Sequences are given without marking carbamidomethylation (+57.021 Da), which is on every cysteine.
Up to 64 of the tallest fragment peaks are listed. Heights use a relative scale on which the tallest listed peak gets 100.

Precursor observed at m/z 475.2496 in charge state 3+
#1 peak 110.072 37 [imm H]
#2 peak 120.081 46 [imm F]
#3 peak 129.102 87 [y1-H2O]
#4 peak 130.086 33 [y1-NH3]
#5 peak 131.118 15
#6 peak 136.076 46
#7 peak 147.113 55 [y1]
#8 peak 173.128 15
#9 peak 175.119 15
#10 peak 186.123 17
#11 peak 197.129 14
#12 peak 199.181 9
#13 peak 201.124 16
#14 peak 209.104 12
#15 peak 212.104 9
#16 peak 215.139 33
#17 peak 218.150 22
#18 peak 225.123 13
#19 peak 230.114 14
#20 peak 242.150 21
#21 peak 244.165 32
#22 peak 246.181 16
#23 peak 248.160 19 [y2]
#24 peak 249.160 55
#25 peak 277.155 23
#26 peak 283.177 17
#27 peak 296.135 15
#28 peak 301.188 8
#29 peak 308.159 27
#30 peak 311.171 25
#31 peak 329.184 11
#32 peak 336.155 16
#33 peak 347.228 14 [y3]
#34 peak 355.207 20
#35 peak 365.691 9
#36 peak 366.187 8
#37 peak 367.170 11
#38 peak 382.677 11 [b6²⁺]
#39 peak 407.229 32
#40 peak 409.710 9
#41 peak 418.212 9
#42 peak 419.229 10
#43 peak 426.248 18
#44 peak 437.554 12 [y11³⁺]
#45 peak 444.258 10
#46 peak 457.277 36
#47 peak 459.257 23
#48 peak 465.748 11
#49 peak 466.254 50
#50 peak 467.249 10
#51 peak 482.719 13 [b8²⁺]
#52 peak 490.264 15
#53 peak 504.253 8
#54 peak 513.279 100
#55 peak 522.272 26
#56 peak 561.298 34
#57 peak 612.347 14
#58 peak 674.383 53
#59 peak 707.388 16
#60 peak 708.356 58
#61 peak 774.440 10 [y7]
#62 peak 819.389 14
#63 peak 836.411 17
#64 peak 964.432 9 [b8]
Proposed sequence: LHDHFNAEIVTK [firm]
PTMs: none; Elemental formula: C64H98N18O19; Calculated mass: 1422.7256 Da; Mass error: +1.0 ppm; Share of listed intensity explained: 23%; Backbone bonds with an ion: 7 of 11; Taxon: Nezara viridula; Stretches of unproven order: H2-F5, A7-E8

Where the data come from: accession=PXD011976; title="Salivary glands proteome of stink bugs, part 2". The biological material was derived from Nezara viridula. Salivary gland proteomes of two phytophagous stink bugs, the invasive brown marmorated stink bug and the native southern green stink bug, were characterised by LC-MS/MS to compare salivary protein functions relevant to plant-insect interactions. This part of the dataset holds the southern green stink bug sample. Experimental condition: material: salivary glands; sex and stage: mature female; extract: soluble protein extract, trypsin digest. The protein sample was treated with trypsin for digestion. Mass spectrometer: Q Exactive Plus.